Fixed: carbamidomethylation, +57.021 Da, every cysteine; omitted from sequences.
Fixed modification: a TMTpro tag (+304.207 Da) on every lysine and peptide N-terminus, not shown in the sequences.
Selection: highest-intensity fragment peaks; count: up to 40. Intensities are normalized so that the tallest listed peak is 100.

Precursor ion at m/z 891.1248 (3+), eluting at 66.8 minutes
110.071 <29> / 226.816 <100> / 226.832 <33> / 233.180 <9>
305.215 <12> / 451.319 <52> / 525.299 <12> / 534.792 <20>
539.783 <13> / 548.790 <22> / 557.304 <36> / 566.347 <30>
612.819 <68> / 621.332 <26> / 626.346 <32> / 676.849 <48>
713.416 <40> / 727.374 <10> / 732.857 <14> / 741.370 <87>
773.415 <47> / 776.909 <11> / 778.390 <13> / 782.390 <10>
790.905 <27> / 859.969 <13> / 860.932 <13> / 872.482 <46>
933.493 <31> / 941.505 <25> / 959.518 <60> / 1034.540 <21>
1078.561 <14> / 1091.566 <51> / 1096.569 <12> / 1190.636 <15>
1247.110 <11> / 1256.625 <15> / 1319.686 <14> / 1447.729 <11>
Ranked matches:
* GYTFVSHQQEVGTGYFDK (very high, 99%)
Modifications: only the fixed ones | Calculated mass: 2670.3575 Da | Mass error: -1.8 ppm | Backbone bonds with an ion: 15 of 17 | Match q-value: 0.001 | Precursor neutral mass: 2670.353 Da | Order not shown by the fragments: G1-Y2, G14-Y15
Interpreted peaks:
110.071 <29> immonium H / 226.816 <100> unknown / 226.832 <33> unknown / 233.180 <9> unknown
305.215 <12> whole tag / 451.319 <52> y1 / 525.299 <12> b2 / 534.792 <20> unknown
539.783 <13> b7-H2O^2 / 548.790 <22> b7^2 / 557.304 <36> unknown / 566.347 <30> y2
612.819 <68> b8^2 / 621.332 <26> unknown / 626.346 <32> b3 / 676.849 <48> b9^2
713.416 <40> y3 / 727.374 <10> unknown / 732.857 <14> b10-NH3^2 / 741.370 <87> b10^2
773.415 <47> b4 / 776.909 <11> unknown / 778.390 <13> unknown / 782.390 <10> b11-NH3^2
790.905 <27> b11^2 / 859.969 <13> unknown / 860.932 <13> b13-H2O^2 / 872.482 <46> b5
933.493 <31> y5 / 941.505 <25> b6-H2O / 959.518 <60> b6 / 1034.540 <21> y6
1078.561 <14> b7-H2O / 1091.566 <51> y7 / 1096.569 <12> b7 / 1190.636 <15> y8
1247.110 <11> unknown / 1256.625 <15> unknown / 1319.686 <14> y9 / 1447.729 <11> y10

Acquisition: Digestion of the proteins employed trypsin. The experiment used Orbitrap Fusion Lumos as its mass spectrometer.